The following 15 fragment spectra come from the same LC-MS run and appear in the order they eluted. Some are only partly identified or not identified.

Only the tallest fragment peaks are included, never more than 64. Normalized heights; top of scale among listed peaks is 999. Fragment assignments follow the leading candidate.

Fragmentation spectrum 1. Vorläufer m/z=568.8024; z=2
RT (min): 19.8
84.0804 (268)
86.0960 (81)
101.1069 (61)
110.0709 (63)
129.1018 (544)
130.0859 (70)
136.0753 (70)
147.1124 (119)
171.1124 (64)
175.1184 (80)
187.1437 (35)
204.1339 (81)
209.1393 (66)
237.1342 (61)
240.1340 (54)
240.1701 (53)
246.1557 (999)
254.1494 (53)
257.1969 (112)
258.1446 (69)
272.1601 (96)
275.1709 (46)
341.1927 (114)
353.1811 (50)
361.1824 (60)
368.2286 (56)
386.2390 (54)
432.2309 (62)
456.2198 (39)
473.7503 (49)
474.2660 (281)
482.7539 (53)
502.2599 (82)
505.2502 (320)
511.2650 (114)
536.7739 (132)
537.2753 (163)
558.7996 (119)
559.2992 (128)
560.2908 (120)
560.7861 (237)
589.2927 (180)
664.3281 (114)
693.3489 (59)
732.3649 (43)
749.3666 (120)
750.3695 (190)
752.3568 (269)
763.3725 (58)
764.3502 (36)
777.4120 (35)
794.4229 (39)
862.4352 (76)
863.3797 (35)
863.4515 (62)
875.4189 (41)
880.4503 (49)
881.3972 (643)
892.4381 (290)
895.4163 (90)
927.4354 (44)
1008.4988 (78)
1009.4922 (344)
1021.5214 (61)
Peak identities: 147.11 y1+ +K | 275.17 y2+ +Q | 895.42 y7+ | 1008.50 y8+ +I | 862.44 b7+ | 129.10 y1-H2O+ | 130.09 y1-NH3+ | 258.14 y2-NH3+ | 101.11 a1+ | 560.29 p-NH3++ | 84.08 K-NH3 immonium | 86.10 L/I immonium
Proposed sequence: KIM(diox)QSLEQK (0.40)

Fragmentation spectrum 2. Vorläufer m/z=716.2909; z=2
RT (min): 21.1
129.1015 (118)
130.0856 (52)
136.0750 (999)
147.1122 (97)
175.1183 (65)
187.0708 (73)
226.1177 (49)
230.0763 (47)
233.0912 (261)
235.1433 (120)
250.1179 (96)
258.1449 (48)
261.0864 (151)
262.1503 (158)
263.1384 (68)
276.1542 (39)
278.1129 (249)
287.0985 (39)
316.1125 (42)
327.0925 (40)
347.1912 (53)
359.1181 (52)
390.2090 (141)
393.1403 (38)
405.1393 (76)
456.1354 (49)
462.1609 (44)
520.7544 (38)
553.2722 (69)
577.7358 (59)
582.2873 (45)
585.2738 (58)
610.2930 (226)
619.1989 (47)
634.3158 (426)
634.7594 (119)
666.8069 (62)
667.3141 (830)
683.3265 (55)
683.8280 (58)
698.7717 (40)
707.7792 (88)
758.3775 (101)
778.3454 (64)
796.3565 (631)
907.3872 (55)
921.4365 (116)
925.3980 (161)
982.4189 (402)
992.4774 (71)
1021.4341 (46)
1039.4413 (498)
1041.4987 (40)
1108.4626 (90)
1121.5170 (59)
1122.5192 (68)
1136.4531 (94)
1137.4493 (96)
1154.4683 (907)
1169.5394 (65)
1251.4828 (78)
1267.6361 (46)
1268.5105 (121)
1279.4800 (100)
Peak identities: 175.12 y1+ +R | 262.15 y2+ +S | 390.21 y3+ +Q | 553.27 y4+ +Y | 610.29 y5+ +G | 667.31 y6+ +G | 796.36 y7+ +E | 925.40 y8+ +E | 982.42 y9+ +G | 1039.44 y10+ +G | 1154.47 y11+ +N(deam) | 577.74 y11++ | 1268.51 y12+ +N | 634.76 y12++ | 278.11 b2+ +YN | 393.14 b3+ +N(deam) | 778.35 y7-H2O+ | 907.39 y8-H2O+ | 1021.43 y10-H2O+ | 1136.45 y11-H2O+ | 1137.45 y11-NH3+ | 1251.48 y12-NH3+ | 261.09 b2-NH3+ | 619.20 b6-NH3+ | 250.12 a2+ | 707.78 p-NH3++ | 187.07 internal GE | 230.08 internal NN(deam) | 287.10 internal NN(deam)G | 316.11 internal GEE | 359.12 internal N(deam)GGE | 136.08 Y immonium
Proposed sequence: YNN(deam)GGEEGGYQSR (0.99)
Explained intensity: 72%
Order not shown by the fragments: none

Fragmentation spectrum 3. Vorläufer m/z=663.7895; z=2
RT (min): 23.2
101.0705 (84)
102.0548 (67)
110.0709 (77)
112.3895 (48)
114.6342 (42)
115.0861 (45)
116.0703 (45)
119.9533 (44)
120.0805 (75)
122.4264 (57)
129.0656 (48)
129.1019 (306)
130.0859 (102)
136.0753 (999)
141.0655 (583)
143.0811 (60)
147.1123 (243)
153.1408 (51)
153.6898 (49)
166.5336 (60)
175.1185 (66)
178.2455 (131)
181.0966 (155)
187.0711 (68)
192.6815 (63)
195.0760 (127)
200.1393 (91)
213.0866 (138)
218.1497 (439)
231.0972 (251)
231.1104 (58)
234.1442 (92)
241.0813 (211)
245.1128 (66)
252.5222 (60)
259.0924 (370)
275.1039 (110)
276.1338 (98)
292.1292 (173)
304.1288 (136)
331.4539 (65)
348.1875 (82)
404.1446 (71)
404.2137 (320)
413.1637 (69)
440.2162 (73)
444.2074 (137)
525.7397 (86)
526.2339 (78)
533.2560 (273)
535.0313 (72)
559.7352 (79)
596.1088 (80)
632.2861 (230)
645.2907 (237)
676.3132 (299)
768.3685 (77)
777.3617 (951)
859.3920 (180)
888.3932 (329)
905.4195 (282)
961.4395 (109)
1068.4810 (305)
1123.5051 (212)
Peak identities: 147.11 y1+ +K | 218.15 y2+ +A | 404.21 y4+ +GE | 533.26 y5+ +E | 676.31 y6+ +E(me) | 777.36 y7+ +T | 905.42 y8+ +Q | 1068.48 y9+ +Y | 259.09 b2+ +EE | 129.10 y1-H2O+ | 130.09 y1-NH3+ | 200.14 y2-H2O+ | 888.39 y8-NH3+ | 444.21 y8-H2O++ | 525.74 y9-H2O++ | 526.23 y9-NH3++ | 241.08 b2-H2O+ | 404.14 b3-H2O+ | 102.05 a1+ | 231.10 a2+ | 187.07 internal EG | 245.11 internal TE(me) | 292.13 internal YQ | 101.07 Q immonium | 136.08 Y immonium
Proposed sequence: EEYQTE(me)EGEAK (0.90)
Explained intensity: 62%
Order not shown by the fragments: G8-E9

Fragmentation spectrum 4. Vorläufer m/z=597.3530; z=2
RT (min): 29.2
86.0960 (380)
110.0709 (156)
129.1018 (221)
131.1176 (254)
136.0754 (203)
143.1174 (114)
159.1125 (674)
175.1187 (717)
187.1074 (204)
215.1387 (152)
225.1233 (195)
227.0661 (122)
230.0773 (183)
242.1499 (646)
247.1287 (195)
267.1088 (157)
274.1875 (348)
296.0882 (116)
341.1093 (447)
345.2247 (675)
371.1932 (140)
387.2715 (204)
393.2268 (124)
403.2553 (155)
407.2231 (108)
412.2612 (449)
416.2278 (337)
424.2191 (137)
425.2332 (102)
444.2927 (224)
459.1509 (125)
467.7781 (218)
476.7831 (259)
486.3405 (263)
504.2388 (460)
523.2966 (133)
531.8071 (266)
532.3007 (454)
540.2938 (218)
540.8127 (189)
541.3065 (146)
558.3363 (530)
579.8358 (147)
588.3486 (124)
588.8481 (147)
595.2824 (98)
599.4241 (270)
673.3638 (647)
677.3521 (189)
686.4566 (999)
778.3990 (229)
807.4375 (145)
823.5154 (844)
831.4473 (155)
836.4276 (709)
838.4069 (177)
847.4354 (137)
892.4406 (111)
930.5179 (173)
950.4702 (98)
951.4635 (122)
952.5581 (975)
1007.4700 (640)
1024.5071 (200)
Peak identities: 175.12 y1+ +R | 274.19 y2+ +V | 387.27 y3+ +L | 486.34 y4+ +V | 599.42 y5+ +I | 686.46 y6+ +S | 823.52 y7+ +H | 412.26 y7++ | 952.56 y8+ +E | 476.78 y8++ | 540.81 y9++ +Q | 242.15 b2+ +LQ | 371.19 b3+ +E | 595.28 b5+ +HS | 807.44 b7+ +IV | 403.26 y7-H2O++ | 467.78 y8-H2O++ | 531.81 y9-H2O++ | 532.30 y9-NH3++ | 225.12 b2-NH3+ | 588.35 p-H2O++ | 267.11 internal EH | 86.10 L/I immonium | 110.07 H immonium | 588.85 p-H2O++ 13C
Proposed sequence: LQEHSIVLVR (0.99)
Explained intensity: 47%
Order not shown by the fragments: none

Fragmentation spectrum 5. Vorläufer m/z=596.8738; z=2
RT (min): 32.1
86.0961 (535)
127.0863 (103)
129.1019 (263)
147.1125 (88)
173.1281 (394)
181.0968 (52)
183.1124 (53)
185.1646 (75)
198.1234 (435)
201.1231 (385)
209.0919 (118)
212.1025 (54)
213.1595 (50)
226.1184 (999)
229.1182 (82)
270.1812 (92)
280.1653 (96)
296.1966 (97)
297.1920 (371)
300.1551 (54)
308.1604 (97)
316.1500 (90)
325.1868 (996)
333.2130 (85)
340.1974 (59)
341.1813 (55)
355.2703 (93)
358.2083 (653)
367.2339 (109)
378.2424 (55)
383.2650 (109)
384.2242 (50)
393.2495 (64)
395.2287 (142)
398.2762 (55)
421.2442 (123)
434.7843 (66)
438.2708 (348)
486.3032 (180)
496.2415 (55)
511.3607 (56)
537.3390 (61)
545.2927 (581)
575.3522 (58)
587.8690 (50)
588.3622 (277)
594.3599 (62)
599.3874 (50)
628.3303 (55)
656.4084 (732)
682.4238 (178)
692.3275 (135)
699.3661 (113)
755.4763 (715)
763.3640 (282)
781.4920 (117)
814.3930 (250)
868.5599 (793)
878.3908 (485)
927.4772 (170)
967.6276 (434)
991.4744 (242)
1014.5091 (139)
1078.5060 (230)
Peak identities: 147.11 y1+ +K | 358.21 y3+ +PN | 486.30 y4+ +K | 599.39 y5+ +L | 656.41 y6+ +G | 755.48 y7+ +V | 378.24 y7++ | 868.56 y8+ +I | 434.78 y8++ | 967.63 y9+ +V | 226.12 b2+ +(+26)-QA | 325.19 b3+ +V | 438.27 b4+ +I | 537.34 b5+ +V | 594.36 b6+ +G | 129.10 y1-H2O+ | 340.20 y3-H2O+ | 341.18 y3-NH3+ | 209.09 b2-NH3+ | 308.16 b3-NH3+ | 421.24 b4-NH3+ | 127.09 a1+ | 198.12 a2+ | 297.19 a3+ | 587.87 p-H2O++ | 588.36 p-NH3++ | 185.16 internal VI-CO | 212.10 internal PN | 213.16 internal VI | 270.18 internal IVG | 383.27 internal AVIV | 398.28 internal VGLK | 86.10 L/I immonium
Proposed sequence: (+26)-QAVIVGLKPNK (0.85)
Explained intensity: 65%
Order not shown by the fragments: Q1-A2, P9-N10

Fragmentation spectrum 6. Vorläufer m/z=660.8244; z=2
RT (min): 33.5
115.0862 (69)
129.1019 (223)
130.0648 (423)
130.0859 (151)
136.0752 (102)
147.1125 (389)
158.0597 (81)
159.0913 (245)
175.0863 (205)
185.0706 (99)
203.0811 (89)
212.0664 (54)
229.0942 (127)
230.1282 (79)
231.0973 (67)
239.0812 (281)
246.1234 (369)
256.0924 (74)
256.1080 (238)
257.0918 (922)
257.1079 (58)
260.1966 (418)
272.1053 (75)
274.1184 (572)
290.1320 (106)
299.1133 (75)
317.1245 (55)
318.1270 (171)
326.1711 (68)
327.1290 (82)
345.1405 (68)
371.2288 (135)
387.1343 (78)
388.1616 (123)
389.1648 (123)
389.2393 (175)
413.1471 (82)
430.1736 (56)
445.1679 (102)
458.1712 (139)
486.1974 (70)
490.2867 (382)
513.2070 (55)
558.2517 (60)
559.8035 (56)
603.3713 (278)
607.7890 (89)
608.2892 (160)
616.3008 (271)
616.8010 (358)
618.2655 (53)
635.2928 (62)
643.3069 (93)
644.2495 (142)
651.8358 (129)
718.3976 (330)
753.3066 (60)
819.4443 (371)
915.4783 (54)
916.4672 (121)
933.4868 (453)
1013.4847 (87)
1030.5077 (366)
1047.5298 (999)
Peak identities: 147.11 y1+ +K | 260.20 y2+ +L | 389.24 y3+ +E | 490.29 y4+ +T | 603.37 y5+ +L | 718.40 y6+ +D | 819.44 y7+ +T | 933.49 y8+ +N | 1047.53 y9+ +N | 274.12 b2+ +AW(ox) | 388.16 b3+ +N | 129.10 y1-H2O+ | 130.09 y1-NH3+ | 371.23 y3-H2O+ | 915.48 y8-H2O+ | 916.47 y8-NH3+ | 1030.51 y9-NH3+ | 616.30 y10-H2O++ | 256.11 b2-H2O+ | 246.12 a2+ | 229.09 internal NN | 231.10 internal TE | 317.12 internal W(ox)N | 445.17 internal NNTD | 159.09 W immonium | 616.80 y10-H2O++ 13C
Proposed sequence: AW(ox)NNTDLTELK (0.75)

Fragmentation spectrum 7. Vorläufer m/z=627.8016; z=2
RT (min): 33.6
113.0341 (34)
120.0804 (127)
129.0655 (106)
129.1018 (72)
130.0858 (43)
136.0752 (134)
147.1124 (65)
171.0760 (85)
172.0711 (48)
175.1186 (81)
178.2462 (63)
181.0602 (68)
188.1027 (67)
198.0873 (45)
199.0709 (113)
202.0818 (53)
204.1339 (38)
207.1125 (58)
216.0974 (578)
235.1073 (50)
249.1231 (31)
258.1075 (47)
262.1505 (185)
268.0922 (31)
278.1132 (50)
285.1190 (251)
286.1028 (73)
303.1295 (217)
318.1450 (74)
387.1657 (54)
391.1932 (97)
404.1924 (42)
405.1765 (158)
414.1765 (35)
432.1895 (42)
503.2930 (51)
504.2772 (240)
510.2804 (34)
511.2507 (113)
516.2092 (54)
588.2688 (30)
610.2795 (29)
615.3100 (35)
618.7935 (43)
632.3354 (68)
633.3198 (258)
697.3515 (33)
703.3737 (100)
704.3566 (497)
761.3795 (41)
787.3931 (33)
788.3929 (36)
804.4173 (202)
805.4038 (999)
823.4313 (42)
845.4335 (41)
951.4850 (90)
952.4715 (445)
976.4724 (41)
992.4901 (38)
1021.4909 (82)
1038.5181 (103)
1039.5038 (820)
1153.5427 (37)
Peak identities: 175.12 y1+ +R | 262.15 y2+ +S | 391.19 y3+ +Q(deam) | 504.28 y4+ +L | 633.32 y5+ +E | 704.36 y6+ +A | 805.40 y7+ +T | 952.47 y8+ +F | 1039.50 y9+ +S | 1153.54 y10+ +N | 216.10 b2+ +TN | 303.13 b3+ +S | 615.31 y5-H2O+ | 787.39 y7-H2O+ | 1021.49 y9-H2O+ | 511.25 y9-H2O++ | 198.09 b2-H2O+ | 199.07 b2-NH3+ | 285.12 b3-H2O+ | 286.10 b3-NH3+ | 432.19 b4-H2O+ | 188.10 a2+ | 618.79 p-H2O++ | 202.08 internal NS | 207.11 internal SF-CO | 235.11 internal SF | 249.12 internal FT | 120.08 F immonium
Proposed sequence: TNSFTAELQ(deam)SR (0.99)
Explained intensity: 71%
Order not shown by the fragments: none

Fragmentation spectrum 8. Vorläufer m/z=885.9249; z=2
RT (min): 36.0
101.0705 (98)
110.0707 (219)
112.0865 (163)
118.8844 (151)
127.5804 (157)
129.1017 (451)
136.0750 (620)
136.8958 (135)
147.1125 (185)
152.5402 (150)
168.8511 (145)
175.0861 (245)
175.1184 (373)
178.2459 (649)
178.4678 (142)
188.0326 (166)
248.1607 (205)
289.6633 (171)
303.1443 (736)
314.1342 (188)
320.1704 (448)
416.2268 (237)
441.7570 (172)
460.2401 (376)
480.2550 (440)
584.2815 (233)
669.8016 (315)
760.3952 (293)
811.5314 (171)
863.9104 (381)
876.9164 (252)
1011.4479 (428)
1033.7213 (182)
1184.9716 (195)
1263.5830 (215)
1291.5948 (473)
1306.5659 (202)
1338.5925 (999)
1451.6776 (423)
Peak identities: 175.12 y1+ +R | 480.26 y4+ +YAA | 1011.45 y8+ | 1338.59 y11+ +PTE | 669.80 y11++ | 1451.68 y12+ +L | 320.17 b2+ +YR | 760.40 b6+ | 1291.59 b10+ | 303.14 b2-NH3+ | 876.92 p-H2O++ | 112.09 R-NH3 immonium | 136.08 Y immonium
Proposed sequence: YRLPTEAEW(ox)EYAAR (0.35)

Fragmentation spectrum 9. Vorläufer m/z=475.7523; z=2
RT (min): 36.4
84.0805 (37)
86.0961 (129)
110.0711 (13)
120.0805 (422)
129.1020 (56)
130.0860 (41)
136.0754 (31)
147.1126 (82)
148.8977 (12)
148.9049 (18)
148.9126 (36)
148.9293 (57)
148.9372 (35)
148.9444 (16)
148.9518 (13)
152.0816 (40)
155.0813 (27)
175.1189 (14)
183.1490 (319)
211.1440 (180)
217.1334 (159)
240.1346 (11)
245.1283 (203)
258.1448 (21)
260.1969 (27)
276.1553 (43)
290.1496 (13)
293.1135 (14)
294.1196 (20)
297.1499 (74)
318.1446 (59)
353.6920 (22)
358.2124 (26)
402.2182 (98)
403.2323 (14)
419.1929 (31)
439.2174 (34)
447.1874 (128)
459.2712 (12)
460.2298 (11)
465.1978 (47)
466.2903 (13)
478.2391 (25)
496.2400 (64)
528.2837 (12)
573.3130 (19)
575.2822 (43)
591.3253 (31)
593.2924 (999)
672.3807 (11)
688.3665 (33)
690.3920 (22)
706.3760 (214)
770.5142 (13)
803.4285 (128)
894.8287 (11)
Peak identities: no ion series assigned
Proposed sequence: no peptide assigned

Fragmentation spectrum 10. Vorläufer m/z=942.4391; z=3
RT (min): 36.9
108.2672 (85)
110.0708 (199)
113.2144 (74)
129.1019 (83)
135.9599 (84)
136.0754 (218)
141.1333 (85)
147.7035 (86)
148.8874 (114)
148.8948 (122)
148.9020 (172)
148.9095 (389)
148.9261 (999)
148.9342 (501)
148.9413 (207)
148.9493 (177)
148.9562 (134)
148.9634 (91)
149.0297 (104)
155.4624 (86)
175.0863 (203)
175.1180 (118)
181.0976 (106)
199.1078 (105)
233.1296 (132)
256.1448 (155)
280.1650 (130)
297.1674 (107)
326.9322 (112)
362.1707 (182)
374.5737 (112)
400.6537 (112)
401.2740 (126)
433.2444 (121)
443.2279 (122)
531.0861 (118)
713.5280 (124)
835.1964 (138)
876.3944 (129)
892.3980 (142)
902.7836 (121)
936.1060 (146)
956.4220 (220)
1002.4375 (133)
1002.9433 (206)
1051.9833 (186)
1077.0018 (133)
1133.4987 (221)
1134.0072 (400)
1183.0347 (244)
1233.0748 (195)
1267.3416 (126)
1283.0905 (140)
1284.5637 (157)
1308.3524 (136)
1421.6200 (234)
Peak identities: 175.12 y1+ +R | 956.42 y8+ | 1284.56 y11+ +NVD | 1421.62 y12+ +H | 892.40 y16++ | 1002.44 y18++ +YG | 1051.98 y19++ +V | 1133.50 y20++ +Y | 1183.03 y21++ +V | 1283.09 y23++ +TV | 362.17 b3+ +YPT | 443.23 b4-H2O+ | 233.13 a2+ | 110.07 H immonium | 136.08 Y immonium | 1002.94 y18++ 13C | 1134.01 y20++ 13C
Proposed sequence: YPTVVYVYGGPHAHNVDASW(ox)NYGSR (0.35)

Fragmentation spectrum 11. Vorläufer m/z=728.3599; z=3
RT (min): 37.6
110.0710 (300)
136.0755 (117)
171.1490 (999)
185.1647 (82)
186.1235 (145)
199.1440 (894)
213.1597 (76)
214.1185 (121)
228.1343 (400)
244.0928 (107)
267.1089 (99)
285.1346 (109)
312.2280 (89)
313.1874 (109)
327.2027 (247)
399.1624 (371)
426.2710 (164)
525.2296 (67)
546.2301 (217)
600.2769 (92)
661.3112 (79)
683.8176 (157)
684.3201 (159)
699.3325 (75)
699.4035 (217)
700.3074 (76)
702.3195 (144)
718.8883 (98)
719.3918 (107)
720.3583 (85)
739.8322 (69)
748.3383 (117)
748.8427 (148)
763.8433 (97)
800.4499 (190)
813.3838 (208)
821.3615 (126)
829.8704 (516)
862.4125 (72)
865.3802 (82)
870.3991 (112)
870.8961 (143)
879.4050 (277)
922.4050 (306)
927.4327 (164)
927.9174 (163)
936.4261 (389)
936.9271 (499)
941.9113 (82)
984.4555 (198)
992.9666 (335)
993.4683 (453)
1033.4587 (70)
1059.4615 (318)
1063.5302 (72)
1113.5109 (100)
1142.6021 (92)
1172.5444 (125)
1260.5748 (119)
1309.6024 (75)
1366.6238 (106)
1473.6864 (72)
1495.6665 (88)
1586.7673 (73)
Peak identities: 399.16 y3+ +HEN | 546.23 y4+ +F | 702.32 y6+ +GV | 865.38 y7+ +Y | 922.41 y8+ +G | 1059.46 y9+ +H | 1172.54 y10+ +L | 1309.60 y11+ +H | 1366.62 y12+ +G | 683.82 y12++ | 1495.67 y13+ +E | 748.34 y13++ | 829.87 y14++ +Y | 879.41 y15++ +V | 936.43 y16++ +N | 992.97 y17++ +I | 199.14 b2+ +VV | 312.23 b3+ +I | 426.27 b4+ +N | 244.09 y2-H2O+ | 739.83 y13-NH3++ | 821.36 y14-NH3++ | 870.40 y15-H2O++ | 870.90 y15-NH3++ | 927.92 y16-NH3++ | 984.46 y17-NH3++ | 171.15 a2+ | 185.16 internal VI-CO | 186.12 internal NV-CO | 213.16 internal VI | 214.12 internal NV | 228.13 internal IN | 267.11 internal HE | 285.13 internal FH | 327.20 internal VIN | 110.07 H immonium | 136.08 Y immonium | 684.32 y12++ 13C | 748.84 y13++ 13C | 936.93 y16++ 13C | 993.47 y17++ 13C
Proposed sequence: VVINVYEGHLHGYGVFHEN (0.99)
Explained intensity: 80%
Order not shown by the fragments: G14-V15, H17-N19

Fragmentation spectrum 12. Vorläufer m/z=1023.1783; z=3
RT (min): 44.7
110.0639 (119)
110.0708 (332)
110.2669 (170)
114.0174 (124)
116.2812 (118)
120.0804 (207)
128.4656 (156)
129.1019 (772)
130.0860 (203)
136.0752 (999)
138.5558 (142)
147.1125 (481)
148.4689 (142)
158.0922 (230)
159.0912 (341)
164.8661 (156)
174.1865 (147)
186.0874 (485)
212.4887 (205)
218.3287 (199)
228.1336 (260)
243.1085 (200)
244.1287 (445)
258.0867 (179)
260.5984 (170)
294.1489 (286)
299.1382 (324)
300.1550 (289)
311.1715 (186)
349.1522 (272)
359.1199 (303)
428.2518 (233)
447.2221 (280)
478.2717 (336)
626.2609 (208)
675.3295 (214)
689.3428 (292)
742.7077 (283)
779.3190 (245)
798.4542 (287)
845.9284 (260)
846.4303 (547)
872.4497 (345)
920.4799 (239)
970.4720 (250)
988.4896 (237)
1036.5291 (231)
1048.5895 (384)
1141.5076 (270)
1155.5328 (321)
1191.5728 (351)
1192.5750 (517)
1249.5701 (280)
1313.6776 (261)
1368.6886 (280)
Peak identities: 147.11 y1+ +K | 294.15 y2+ +M(ox) | 478.27 y4+ +AI | 920.48 y8+ | 689.34 y12++ | 244.13 b2+ +KD | 428.25 b4+ +LA | 798.45 b7+ +WIA | 1048.59 b9+ +LH | 129.10 y1-H2O+ | 130.09 y1-NH3+ | 1313.68 y12-CH4SO+ | 300.16 internal DLA | 110.07 H immonium | 159.09 W immonium
Proposed sequence: KDLAWIALHGPMGSPDPMQTNQSIAIM(ox)K isolated at M+1 (0.90)
Explained intensity: 33%
Order not shown by the fragments: K1-D2, L3-A4, W5-A7, L8-H9, G10-D16, P17-T20, N21-I24, A25-I26

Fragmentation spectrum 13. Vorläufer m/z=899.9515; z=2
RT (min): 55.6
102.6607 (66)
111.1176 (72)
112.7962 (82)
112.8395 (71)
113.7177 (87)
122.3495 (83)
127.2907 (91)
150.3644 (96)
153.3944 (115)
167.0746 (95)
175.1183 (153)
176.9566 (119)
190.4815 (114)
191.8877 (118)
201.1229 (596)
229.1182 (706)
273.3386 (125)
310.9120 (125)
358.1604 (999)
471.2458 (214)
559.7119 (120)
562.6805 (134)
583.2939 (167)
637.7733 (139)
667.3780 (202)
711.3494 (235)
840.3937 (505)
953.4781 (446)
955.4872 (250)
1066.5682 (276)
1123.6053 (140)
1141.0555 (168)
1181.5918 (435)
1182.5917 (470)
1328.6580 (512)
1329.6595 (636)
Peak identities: 175.12 y1+ +R | 583.29 y4+ +E(me)HQ | 711.35 y5+ +Q | 840.39 y6+ +E | 953.48 y7+ +I | 1066.57 y8+ +L | 1181.59 y9+ +D | 1328.66 y10+ +F | 229.12 b2+ +DL | 358.16 b3+ +E | 471.25 b4+ +I | 201.12 a2+ | 1182.59 y9+ 13C | 1329.66 y10+ 13C
Proposed sequence: DLEIFDLIEQE(me)HQR (0.85)
Explained intensity: 71%
Order not shown by the fragments: D1-L2, E11-Q13

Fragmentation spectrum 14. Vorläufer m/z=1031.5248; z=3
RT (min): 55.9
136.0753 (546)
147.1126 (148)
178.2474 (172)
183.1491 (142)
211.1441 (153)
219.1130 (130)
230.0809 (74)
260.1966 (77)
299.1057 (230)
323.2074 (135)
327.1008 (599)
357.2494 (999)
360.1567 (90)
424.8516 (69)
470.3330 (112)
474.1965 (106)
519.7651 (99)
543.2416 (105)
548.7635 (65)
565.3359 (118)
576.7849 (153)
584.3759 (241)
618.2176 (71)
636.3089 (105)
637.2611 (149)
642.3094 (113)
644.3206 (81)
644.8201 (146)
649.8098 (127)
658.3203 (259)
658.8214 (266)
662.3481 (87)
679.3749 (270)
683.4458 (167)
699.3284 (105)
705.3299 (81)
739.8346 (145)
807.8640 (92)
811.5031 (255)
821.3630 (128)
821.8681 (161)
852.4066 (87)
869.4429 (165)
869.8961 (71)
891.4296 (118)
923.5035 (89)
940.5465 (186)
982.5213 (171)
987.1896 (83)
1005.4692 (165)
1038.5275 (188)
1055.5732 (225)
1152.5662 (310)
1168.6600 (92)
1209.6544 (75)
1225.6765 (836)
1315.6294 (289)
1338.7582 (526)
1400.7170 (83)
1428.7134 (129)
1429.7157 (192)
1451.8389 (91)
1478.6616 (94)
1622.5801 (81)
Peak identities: 147.11 y1+ +K | 260.20 y2+ +L | 357.25 y3+ +P | 470.33 y4+ +I | 584.38 y5+ +N | 683.45 y6+ +V | 811.50 y8+ +GA | 940.55 y9+ +E | 1055.57 y10+ +D | 1168.66 y11+ +L | 1225.68 y12+ +G | 1338.76 y13+ +I | 1451.84 y14+ +I | 327.10 b2+ +YM(diox) | 891.43 b7+ | 1005.47 b8+ +N | 1478.66 b12+ | 739.83 b12++ | 821.36 b13++ +Y | 299.11 a2+ | 183.15 internal IP-CO | 211.14 internal IP | 323.21 internal PPK | 360.16 internal PFD | 474.20 internal NPFD | 565.34 internal PPKLE | 637.26 internal PFDNY | 679.37 internal PPKLEN | 136.08 Y immonium | 821.87 b13++ 13C
Proposed sequence: YM(diox)PPKLENPFDNYIIGLDEGAVNIPLK (0.45); or YM(diox)PPKLENPFDNYILGLDEGAVNIPLK (0.45)

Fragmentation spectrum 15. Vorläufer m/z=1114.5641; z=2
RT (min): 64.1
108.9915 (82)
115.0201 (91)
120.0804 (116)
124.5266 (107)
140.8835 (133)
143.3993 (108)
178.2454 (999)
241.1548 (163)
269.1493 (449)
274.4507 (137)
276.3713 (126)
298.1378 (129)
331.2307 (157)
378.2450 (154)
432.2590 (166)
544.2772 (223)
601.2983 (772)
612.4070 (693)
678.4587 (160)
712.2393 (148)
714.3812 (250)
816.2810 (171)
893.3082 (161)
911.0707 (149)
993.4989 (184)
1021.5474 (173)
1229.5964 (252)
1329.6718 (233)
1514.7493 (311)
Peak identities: 331.23 y3+ +LAK | 612.41 y6+ +PAL | 1229.60 y12+ | 1514.75 y14+ +WV | 269.15 b2+ +(+26)-EL | 544.28 b4+ +FQ | 601.30 b5+ +G | 714.38 b6+ +L | 241.15 a2+ | 298.14 internal EPA | 120.08 F immonium
Proposed sequence: (+26)-ELFQGLWVSDDNGEPALLAK (0.40)

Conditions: The sample was obtained from Prevotella intermedia ATCC 25611 = DSM 20706. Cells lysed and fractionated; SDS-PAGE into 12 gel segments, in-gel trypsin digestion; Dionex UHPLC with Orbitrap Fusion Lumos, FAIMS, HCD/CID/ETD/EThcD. Sample details: strain: ATCC 25611. Digestion: trypsin. Measurements were performed with Orbitrap Fusion Lumos as the instrument.